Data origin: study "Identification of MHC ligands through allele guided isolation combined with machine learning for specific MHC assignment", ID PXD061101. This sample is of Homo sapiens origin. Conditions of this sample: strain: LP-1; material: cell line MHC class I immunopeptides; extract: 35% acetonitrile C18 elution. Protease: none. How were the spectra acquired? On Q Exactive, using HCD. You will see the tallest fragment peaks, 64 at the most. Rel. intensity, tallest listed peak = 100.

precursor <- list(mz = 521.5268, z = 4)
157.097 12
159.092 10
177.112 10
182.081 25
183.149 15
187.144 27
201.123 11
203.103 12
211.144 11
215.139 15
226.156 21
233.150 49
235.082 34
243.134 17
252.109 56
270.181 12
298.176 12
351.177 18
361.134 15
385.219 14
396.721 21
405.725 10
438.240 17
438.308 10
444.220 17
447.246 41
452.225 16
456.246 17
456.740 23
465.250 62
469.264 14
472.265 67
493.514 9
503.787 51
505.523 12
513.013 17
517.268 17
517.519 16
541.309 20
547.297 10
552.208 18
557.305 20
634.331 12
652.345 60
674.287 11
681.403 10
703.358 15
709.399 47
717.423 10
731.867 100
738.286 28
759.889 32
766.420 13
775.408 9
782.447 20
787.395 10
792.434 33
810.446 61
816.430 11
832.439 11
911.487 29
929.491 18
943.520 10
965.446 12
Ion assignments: 159.09: imm(W); 235.08: b2-17; 252.11: b2; 351.18: b3; 361.13: y5-17^2; 438.31: PKIV internal; 452.23: b4; 505.52: precursor-64^4; 517.27: precursor-17^4; 517.52: precursor-17^4+i; 547.30: b5-18; 552.21: y4; 634.33: b6-18; 652.35: b6; 674.29: y5-64; 738.29: y5; 759.89: y12^2; 816.43: y13^2; 965.45: y7
Sequence: NHVTLSQPKIVKWDRDM(+15.99) (high, 99%)
Share of listed intensity explained: 27%; Backbone bonds with an ion: 8 of 16; Source protein: Beta-2-microglobulin (B2M, P61769); Protein positions: 103-119; Species: Homo sapiens; Observed mass: 2082.078 Da; Order not shown by the fragments: N1-H2, Q7-I10, V11-K12, D14-M17